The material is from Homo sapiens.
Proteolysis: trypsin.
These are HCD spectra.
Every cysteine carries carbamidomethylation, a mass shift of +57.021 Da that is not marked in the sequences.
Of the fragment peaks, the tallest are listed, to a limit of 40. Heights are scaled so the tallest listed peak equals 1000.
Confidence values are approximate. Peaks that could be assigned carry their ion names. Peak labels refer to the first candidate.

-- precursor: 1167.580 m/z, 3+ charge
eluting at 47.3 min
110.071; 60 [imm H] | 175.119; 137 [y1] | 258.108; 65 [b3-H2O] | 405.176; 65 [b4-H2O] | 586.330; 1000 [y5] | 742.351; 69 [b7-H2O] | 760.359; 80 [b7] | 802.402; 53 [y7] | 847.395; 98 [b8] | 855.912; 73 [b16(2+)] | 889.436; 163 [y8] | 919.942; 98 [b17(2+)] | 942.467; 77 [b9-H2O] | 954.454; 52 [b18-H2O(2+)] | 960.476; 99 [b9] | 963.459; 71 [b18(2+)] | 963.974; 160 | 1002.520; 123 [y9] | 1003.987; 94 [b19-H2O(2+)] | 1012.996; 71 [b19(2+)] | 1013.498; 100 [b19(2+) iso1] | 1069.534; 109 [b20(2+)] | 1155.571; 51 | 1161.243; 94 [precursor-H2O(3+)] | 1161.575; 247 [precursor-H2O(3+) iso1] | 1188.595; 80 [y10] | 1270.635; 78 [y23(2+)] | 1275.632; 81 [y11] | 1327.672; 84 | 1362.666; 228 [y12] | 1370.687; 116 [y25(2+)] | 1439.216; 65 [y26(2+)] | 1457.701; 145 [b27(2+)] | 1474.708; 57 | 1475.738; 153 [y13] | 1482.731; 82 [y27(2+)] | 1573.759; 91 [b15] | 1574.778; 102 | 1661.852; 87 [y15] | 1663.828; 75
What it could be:
1. SSTFLSHSISNQANVHQSVISSWLSTDPAKDR selected as M+1 (90%)
Calculated monoisotopic mass: 3498.7128 Da | Share of listed intensity explained: 89% | From protein: Nucleoporin Nup43 (NUP43, Q8NFH3) | Position in protein: 308-339 | Species: Homo sapiens | Precursor neutral mass: 3499.718 Da (M+1 peak)